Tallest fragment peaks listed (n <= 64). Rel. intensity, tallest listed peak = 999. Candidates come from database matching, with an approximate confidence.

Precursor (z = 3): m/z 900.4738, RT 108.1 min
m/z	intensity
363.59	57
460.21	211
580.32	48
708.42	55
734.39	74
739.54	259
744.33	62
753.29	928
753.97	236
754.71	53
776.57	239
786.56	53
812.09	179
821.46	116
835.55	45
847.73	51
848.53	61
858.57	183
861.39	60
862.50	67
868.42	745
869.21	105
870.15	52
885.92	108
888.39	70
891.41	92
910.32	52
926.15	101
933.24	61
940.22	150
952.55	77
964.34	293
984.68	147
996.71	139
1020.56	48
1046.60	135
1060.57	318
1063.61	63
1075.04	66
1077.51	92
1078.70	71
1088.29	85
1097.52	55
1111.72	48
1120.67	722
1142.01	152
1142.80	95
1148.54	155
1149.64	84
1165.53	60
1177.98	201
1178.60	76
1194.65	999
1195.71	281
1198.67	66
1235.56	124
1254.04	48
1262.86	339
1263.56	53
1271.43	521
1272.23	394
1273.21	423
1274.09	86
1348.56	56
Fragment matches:
- y4, 580.32
- y5 +Q, 708.42
- y6 +L, 821.46
- y7 +Y, 984.68
- y8 +L, 1097.52
- y9 +P, 1194.65
- y10++ +K[+229.1629], 776.57
- y11++ +A, 812.09
- y12++ +L, 868.42
- y13++ +E, 933.24
- y15++ +C[+57.0215]T, 1063.61
- y17++ +GG, 1120.67
- y18++ +D, 1177.98
- b2 +[+229.1629]-DD, 460.21
- b5 +GGC[+57.0215], 734.39
- b7 +TE, 964.34
- b8 +L, 1077.51
- b9 +A, 1148.54
- b10++ +K[+229.1629], 753.29
- b12++ +PL, 858.57
- b13++ +Y, 940.22
- b14++ +L, 996.71
- b15++ +Q, 1060.57
- b16++ +Y, 1142.01
- b17++ +L, 1198.67
- b18++ +E, 1262.86
- y17-H2O++, 1111.72
- b10-H2O++, 744.33
- b8 M+1, 1078.70
- b9 M+1, 1149.64
- y9 M+1, 1195.71
Call: [+229.1629]-DDGGC[+57.0215]TELAK[+229.1629]PLYLQYLER - 0.99
Mods: a TMT 6/10/11-plex tag on the N-terminus, carbamidomethylation on C5 and a TMT 6/10/11-plex tag on K10 | Chemical formula: C114[13C]8H193N27[15N]2O37S | Calculated mass: 2698.4042 Da | Error: -1.7 ppm | Bonds covered: 17 of 18 | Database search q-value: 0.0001 | Species: Homo sapiens | Neutral mass: 2698.400 Da

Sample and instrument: Species sampled: Homo sapiens. Sample details: fraction: 5. The proteins underwent trypsin digestion. Instrument = Orbitrap Fusion Lumos; fragmentation = CID. Fragment m/z values are accurate only to about 0.5.